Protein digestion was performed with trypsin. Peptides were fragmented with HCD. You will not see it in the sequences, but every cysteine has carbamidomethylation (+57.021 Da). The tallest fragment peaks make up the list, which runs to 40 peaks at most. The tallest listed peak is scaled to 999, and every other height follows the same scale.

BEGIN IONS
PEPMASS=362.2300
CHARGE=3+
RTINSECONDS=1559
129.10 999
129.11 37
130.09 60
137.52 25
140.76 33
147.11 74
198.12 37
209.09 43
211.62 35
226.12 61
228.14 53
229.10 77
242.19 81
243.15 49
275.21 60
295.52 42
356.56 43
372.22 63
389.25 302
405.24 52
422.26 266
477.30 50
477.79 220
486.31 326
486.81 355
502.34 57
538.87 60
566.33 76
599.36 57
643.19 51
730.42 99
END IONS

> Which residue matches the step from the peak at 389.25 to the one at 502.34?
A gap of 113.09 fits leucine or isoleucine (L/I), residue mass 113.08.

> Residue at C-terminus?
Lysine, i.e. K.

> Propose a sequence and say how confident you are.
LKLNNLNKK
Posterior probability: 90%

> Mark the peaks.
  147.11 y1
  275.21 y2
  389.25 y3
  502.34 y4
  730.42 y6
  422.26 y7^2
  486.31 y8^2
  242.19 b2
  129.10 y1-H2O
  130.09 y1-NH3
  372.22 y3-NH3
  599.36 y5-NH3
  477.79 y8-NH3^2
  566.33 b5-NH3
  356.56 parent-NH3^3
  228.14 int. LN
  229.10 int. NN
  243.15 int. NK
  486.81 y8^2 isotope

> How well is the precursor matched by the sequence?
The m/z should be 362.2328 in theory, so the error is -7.6 ppm.